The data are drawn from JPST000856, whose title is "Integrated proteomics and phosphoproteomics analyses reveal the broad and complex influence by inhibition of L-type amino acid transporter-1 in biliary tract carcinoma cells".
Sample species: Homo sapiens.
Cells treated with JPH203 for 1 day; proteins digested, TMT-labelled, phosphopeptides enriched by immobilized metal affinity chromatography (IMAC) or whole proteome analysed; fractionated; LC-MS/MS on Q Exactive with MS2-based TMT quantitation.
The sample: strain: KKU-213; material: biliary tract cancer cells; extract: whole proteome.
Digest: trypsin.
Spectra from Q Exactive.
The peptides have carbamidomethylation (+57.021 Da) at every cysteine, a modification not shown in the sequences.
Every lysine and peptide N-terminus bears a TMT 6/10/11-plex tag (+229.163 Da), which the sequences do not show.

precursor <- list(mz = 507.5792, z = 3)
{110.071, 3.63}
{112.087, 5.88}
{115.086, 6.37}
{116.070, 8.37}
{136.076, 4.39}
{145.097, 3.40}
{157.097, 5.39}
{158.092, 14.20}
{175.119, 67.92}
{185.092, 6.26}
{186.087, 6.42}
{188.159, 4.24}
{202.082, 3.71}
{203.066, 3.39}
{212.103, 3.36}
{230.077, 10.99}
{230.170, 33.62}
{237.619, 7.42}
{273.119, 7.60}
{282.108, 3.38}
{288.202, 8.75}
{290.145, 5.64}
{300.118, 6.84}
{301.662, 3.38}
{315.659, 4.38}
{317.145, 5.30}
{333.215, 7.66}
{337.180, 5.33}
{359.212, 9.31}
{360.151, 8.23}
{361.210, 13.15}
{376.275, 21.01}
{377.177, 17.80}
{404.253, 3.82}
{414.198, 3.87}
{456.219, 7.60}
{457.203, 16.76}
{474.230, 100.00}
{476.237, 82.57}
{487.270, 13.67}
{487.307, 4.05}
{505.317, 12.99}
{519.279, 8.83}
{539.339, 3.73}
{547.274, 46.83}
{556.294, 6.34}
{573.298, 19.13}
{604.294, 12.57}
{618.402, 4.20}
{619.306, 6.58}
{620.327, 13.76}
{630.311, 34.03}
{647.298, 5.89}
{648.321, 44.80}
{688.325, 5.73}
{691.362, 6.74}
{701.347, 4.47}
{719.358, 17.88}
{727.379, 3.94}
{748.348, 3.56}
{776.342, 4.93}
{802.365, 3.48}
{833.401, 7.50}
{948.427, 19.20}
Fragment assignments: 112.087 is R-NH3 immonium, 157.097 is int(PS-CO), 158.092 is y1-NH3, 175.119 is y1, 185.092 is int(PS), 186.087 is int(AN), 202.082 is int(ND-CO), 203.066 is int(SD), 230.077 is int(ND), 230.170 is whole tag, 237.619 is y4^2+, 273.119 is y2-NH3, 282.108 is int(PSD-H2O), 290.145 is y2, 300.118 is int(PSD), 333.215 is a1, 360.151 is y3-NH3, 361.210 is b1, 377.177 is y3, 456.219 is y4-H2O, 457.203 is y4-NH3, 474.230 is y4, 476.237 is b2, 519.279 is a3, 547.274 is b3, 573.298 is y5, 620.327 is a4, 630.311 is b4-H2O, 648.321 is b4, 688.325 is y6, 691.362 is a5, 701.347 is b5-H2O, 719.358 is b5, 802.365 is y7, 833.401 is b6, 948.427 is b7
Sequences that fit: {"MDATANDVPSDR": "99%"}
Chemical formula: C58[13C]4H102N17[15N]O24S
Calculated mass: 1519.7140 Da
Precursor mass error: +1.2 ppm
Matched intensity: 79%
Bonds covered: 11 of 11
Protein match: Protein disulfide-isomerase A4 (PDIA4, P13667)
Taxon: Homo sapiens
Observed mass: 1519.716 Da
Order not fixed by the main ion series: none